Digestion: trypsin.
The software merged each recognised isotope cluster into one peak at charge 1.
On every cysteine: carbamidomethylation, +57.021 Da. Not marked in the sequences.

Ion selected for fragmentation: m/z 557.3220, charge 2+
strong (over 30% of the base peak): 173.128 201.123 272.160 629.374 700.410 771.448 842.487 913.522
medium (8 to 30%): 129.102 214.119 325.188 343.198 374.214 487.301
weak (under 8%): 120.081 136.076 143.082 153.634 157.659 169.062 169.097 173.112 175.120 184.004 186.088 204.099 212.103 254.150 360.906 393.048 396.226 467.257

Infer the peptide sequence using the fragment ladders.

The neutral mass calculated from the precursor m/z 557.3220 and charge 2+ is 1112.629 Da.

Reading from the C-terminal end, the y series starts at water plus a proton (19.018):
y1 175.120: +156.102 = R
y3 374.214: +199.094 = a gap consistent with A + Q
y4 487.301: +113.087 = L/I
y6 629.374: +142.073 = tentatively A + A
y7 700.410: +71.036 = A
y8 771.448: +71.038 = A
y9 842.487: +71.039 = A
y10 913.522: +71.035 = A
MH+ exceeds the last y ion by 200.11, corresponding to a gap consistent with L/I + S, or T + V

b ions, from the N-terminus, starting at a proton (1.007):
b2 201.123: +200.116 = a gap consistent with L/I + S, or T + V
b3 272.160: +71.037 = A
b4 343.198: +71.038 = A

Result: <200.116>AAAA<142.073>L<199.094>R, incomplete where a mass is shown. I and L are not distinguished.

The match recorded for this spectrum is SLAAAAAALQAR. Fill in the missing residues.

The gap of 200.116 is SL, calculated 200.116.
The gap of 142.073 is AA, calculated 142.074.
The gap of 199.094 is QA, calculated 199.096.
The whole peptide comes to 1112.630 Da, against 1112.629 measured.

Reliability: near certain, 99%
Assigned peaks: 143.082 = internal AA | 173.128 = a2 | 175.120 = y1 | 201.123 = b2 | 214.119 = internal AAA | 254.150 = b3-H2O | 272.160 = b3 | 325.188 = b4-H2O | 343.198 = b4 | 374.214 = y3 | 396.226 = b5-H2O | 467.257 = b6-H2O | 487.301 = y4 | 629.374 = y6 | 700.410 = y7 | 771.448 = y8 | 842.487 = y9 | 913.522 = y10